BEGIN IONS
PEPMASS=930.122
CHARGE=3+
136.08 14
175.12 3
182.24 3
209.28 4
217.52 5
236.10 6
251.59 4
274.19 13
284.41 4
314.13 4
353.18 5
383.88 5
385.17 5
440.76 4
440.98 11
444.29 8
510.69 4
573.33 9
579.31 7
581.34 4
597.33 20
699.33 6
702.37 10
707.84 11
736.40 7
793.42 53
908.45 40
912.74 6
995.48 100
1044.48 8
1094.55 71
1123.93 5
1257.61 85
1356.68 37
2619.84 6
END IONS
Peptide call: VATETISGDTSPSSVVYVSDGYEAVVR
Assignment confidence: probable
Modifications: none | Chemical formula: C120H190N30O46 | Monoisotopic mass: 2787.3450 Da | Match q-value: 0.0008 | Measured neutral mass: 2787.344 Da | Order not shown by the fragments: V1-S7, G8-V15, A24-V25
Explained peaks:
* 136.08 = imm Y
* 175.12 = y1
* 274.19 = y2
* 444.29 = y4
* 573.33 = y5
* 597.33 = b6-H2O
* 702.37 = b7
* 736.40 = y6
* 793.42 = y7
* 908.45 = y8
* 995.48 = y9
* 1044.48 = b11-H2O
* 1094.55 = y10
* 1257.61 = y11
* 1356.68 = y12

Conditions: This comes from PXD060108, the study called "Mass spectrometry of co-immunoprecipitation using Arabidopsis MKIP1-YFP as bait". Taxonomy: Arabidopsis thaliana. The sample: strain: Col-0; extract: anti-YFP co-immunoprecipitate. Proteolysis: trypsin. Measurements were performed with Q Exactive as the instrument. Multiply charged fragments may be listed at their singly charged m/z, since the data were charge-deconvoluted.